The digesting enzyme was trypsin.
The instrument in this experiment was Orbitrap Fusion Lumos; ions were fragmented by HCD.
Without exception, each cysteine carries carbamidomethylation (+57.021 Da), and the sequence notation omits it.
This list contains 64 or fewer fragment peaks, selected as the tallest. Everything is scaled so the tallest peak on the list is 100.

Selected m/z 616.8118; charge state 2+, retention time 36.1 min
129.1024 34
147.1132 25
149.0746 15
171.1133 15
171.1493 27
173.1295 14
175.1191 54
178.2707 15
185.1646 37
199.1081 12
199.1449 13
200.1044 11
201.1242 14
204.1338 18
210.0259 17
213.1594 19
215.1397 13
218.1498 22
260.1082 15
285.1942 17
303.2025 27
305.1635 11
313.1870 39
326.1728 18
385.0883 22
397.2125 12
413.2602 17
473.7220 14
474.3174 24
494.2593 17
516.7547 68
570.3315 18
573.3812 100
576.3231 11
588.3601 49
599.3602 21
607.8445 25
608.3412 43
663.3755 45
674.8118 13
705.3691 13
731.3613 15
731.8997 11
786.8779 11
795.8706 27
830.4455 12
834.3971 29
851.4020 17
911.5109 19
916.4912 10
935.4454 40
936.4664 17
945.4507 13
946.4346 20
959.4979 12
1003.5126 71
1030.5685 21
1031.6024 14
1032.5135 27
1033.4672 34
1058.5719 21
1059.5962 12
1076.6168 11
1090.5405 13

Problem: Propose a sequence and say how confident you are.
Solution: LSPTEEAQMVK
Confidence: almost certain

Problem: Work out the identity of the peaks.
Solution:
y1-H2O 129.1024
y1 147.1132
a2 173.1295
b2 201.1242
y9^2+ 516.7547
y5 576.3231
y6 705.3691
y7 834.3971
y8 935.4454
y9 1032.5135

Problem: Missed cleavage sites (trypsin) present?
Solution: Missed sites: 0.

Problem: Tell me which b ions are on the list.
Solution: b2.

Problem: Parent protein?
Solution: L-lactate dehydrogenase (Ldhal6b, Q8BVP2), residues 358 to 368.